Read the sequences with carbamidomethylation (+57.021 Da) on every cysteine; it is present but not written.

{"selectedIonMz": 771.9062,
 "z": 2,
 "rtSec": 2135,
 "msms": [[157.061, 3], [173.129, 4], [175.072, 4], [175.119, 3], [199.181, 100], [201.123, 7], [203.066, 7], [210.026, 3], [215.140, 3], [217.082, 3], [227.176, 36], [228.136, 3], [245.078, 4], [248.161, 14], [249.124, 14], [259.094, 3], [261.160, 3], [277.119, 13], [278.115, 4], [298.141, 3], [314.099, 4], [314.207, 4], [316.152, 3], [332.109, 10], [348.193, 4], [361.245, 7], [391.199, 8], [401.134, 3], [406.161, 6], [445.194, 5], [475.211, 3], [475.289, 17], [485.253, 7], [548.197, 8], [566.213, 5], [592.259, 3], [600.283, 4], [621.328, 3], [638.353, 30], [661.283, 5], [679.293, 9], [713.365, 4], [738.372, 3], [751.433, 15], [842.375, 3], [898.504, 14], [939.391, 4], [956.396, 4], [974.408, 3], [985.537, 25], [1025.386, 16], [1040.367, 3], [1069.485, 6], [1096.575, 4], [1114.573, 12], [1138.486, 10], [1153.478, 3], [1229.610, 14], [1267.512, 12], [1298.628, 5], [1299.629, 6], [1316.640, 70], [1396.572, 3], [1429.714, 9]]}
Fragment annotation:
y2 248.161
y3 361.245
y4 475.289
y5 638.353
y6 751.433
y7 898.504
y8 985.537
y9 1114.573
y10 1229.610
y11 1316.640
y12 1429.714
b2 227.176
b3 314.207
y5-NH3 621.328
y9-H2O 1096.575
y11-H2O 1298.628
a2 199.181
internal LS-CO 173.129
internal SD-CO 175.072
internal LS 201.123
internal SD 203.066
internal IT 215.140
internal ES 217.082
internal NI 228.136
internal DE 245.078
internal FI 261.160
internal YN 278.115
internal LSD-H2O 298.141
internal SDE-H2O 314.099
internal LSD 316.152
internal SDE 332.109
internal SFI 348.193
internal IYN 391.199
internal LSDE 445.194
y11-H2O M+1 1299.629
Best hit: ILSDESFIYNITK [0.99]
PTMs: none
Calculated monoisotopic mass: 1541.7977 Da
Error: +0.1 ppm
Intensity explained: 74%
Observed mass: 1541.798 Da

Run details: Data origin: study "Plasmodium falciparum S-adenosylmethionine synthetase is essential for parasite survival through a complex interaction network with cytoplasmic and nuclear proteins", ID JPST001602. Recorded for this sample: organism: Plasmodium falciparum; strain: NF54; extract: streptavidin pull-down of biotinylated proteins; method: nanoLC-MS/MS Orbitrap Exploris 480 DDA positive mode. Protease for the digest: trypsin. How were the ions fragmented? By HCD.